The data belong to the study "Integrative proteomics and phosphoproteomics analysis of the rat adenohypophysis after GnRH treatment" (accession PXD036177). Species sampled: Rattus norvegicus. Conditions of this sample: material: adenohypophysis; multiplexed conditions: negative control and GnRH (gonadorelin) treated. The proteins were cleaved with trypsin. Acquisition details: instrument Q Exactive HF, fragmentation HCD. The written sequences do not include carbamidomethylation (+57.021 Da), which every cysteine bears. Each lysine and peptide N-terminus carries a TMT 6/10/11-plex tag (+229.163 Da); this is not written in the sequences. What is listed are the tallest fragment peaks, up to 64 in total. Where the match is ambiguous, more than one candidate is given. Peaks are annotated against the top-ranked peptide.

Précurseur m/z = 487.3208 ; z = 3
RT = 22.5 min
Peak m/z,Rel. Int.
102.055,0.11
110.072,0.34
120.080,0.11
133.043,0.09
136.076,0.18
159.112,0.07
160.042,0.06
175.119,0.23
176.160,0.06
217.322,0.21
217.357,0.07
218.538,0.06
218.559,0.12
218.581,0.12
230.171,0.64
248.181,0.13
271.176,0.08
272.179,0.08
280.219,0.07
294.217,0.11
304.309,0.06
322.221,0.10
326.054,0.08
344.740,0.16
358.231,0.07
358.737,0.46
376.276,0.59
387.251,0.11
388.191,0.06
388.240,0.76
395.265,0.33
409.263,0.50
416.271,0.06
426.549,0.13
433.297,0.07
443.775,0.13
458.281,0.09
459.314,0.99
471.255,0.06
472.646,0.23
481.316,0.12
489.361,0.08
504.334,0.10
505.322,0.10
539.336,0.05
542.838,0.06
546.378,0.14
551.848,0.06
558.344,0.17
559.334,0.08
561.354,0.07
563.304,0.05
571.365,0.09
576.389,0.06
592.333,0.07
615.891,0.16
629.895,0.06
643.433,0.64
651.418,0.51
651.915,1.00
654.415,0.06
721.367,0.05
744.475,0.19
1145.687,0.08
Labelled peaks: y1 376.276, y2 489.361, y3 546.378, y4 643.433, y4^2 322.221, y5 744.475, b1^2 294.217, b2^2 358.737, b3^2 409.263, b6^2 542.838, precursor-H2O^3 481.316, E immonium 102.055, cleaved tag 230.171
Candidate: KETPGLK
Estimated probability: 99%
PTMs: only the fixed ones
Calculated mass: 1458.9378 Da
Error: +1.9 ppm
Matched intensity: 31%
Bond coverage: 6 of 6
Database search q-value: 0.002